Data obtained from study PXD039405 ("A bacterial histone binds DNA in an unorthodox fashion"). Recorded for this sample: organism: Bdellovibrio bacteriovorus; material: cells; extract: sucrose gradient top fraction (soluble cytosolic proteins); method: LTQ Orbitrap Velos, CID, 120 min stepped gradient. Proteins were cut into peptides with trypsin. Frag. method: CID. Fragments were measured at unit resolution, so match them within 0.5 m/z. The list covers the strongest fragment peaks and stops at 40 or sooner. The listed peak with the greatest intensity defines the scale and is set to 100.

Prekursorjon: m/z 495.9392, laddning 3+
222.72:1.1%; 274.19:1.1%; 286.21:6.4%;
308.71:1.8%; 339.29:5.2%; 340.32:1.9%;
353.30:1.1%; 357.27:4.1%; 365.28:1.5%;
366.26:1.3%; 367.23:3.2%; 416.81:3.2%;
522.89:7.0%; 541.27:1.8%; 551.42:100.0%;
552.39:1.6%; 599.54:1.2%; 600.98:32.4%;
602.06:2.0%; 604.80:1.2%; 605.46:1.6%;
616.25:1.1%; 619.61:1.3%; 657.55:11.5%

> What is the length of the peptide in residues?
14 residues.

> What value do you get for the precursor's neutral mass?
1484.796 Da, calculated as (m/z − 1.00728) × 3.

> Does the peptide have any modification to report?
No, none to report.

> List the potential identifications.
1. GDLVGVITDGDIRR	0.99

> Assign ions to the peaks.
y7^2 416.81, y9^2 522.89, y10^2 551.42, y11^2 600.98, y12^2 657.55, b3 286.21, b4-H2O 367.23

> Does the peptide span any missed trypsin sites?
No cut occurred after R13, so the count is 1.

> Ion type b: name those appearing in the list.
b3.